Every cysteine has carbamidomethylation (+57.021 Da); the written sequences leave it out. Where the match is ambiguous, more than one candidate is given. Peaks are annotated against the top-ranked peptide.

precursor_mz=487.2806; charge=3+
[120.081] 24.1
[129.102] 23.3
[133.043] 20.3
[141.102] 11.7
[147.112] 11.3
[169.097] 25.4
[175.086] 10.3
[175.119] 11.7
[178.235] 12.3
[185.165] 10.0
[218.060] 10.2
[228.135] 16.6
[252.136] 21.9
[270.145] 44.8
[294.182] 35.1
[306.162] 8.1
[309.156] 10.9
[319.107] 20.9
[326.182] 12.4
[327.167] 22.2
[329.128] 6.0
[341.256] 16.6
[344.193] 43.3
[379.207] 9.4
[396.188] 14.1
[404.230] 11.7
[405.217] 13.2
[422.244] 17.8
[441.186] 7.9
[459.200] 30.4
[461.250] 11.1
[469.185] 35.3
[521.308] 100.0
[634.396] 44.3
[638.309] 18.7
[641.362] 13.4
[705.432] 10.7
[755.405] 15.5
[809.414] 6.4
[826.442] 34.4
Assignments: y1 147.112, y2 294.182, y3 422.244, y4 521.308, y5 634.396, y6 705.432, b3 341.256, b6 641.362, b7 755.405, b8 826.442, y1-H2O 129.102, y3-H2O 404.230, y3-NH3 405.217, b8-NH3 809.414, int. VQ 228.135, immonium F 120.081
Assignment: KVLGQDNAIVQFK, probability 99%
Modified residues: none; Elemental formula: C66H110N18O19; Theoretical neutral mass: 1458.8195 Da; Intensity explained: 48%; Backbone bonds with an ion: 8 of 12; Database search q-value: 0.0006; Specificity: one end was not made by the enzyme

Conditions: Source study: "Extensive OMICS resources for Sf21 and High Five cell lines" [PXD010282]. The study's record names Spodoptera frugiperda and Trichoplusia ni. Conditions of this sample: strain: High Five; material: cells; extract: tryptic peptides, high pH reversed-phase prefractionated; method: MaxQuant Andromeda peak list, HCD FTMS. Enzyme used for proteolysis: trypsin. Fragment peaks have been charge-reduced to 1+ wherever their charge could be determined.